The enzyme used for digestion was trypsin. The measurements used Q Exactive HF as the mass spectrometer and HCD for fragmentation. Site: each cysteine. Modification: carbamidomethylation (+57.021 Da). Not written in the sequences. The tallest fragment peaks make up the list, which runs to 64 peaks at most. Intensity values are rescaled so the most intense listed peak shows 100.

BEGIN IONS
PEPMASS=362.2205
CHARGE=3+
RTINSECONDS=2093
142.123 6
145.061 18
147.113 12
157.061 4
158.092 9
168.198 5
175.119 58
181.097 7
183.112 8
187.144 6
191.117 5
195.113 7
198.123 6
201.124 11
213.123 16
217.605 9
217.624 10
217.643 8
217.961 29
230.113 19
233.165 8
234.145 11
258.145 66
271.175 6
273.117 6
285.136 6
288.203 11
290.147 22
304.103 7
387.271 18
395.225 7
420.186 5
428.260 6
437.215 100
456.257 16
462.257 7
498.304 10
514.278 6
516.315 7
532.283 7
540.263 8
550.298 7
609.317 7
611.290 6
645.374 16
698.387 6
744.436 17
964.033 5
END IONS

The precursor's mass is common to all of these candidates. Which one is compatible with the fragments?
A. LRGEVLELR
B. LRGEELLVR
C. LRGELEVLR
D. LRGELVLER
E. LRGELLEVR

LRGELEVLR, option C.

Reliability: 99%
Marked peaks:
175.119	y1
288.203	y2
387.271	y3
516.315	y4
456.257	b4
698.387	b6
158.092	y1-17
271.175	y2-17
498.304	y4-18
428.260	a4